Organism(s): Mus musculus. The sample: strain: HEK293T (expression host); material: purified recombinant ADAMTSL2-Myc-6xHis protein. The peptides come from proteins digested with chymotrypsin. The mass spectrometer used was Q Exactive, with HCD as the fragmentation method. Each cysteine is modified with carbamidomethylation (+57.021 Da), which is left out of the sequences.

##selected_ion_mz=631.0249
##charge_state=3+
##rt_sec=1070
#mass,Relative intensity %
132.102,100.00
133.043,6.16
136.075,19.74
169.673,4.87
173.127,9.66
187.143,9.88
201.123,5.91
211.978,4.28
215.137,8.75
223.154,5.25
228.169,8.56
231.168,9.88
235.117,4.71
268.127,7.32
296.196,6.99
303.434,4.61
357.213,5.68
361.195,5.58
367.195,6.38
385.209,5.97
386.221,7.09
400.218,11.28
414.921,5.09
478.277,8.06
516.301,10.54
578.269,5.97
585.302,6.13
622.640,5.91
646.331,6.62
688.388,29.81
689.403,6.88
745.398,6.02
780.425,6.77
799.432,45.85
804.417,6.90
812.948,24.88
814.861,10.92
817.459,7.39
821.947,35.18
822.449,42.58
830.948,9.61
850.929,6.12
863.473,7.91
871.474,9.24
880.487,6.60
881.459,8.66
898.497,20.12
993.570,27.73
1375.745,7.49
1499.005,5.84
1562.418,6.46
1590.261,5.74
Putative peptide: LTVKDNQVVQLHPSTVL
P(correct): 90%
PTMs: none | Formula: C84H143N23O26 | Precursor mass error: -2.4 ppm | Backbone bonds with an ion: 7 of 16 | From protein: ATP-dependent RNA helicase DHX15 (Dhx15, O35286) | Residues: 711-727 | Order not fixed by the main ion series: L1-T2, V3-Q7, V9-H12, P13-S14
Fragment annotation:
132.102 → y1
173.127 → int. TV-CO
187.143 → a2
201.123 → int. TV
215.137 → b2
228.169 → int. VK
231.168 → y2
235.117 → int. HP
296.196 → b3-H2O
385.209 → int. PSTV
400.218 → b7++
478.277 → int. VQLH
516.301 → y5
688.388 → b12++
780.425 → b14++
799.432 → b7
821.947 → b15-H2O++
822.449 → b15-NH3++
830.948 → b15++
871.474 → b16-H2O++
880.487 → b16++
881.459 → b8-NH3
898.497 → b8
993.570 → y9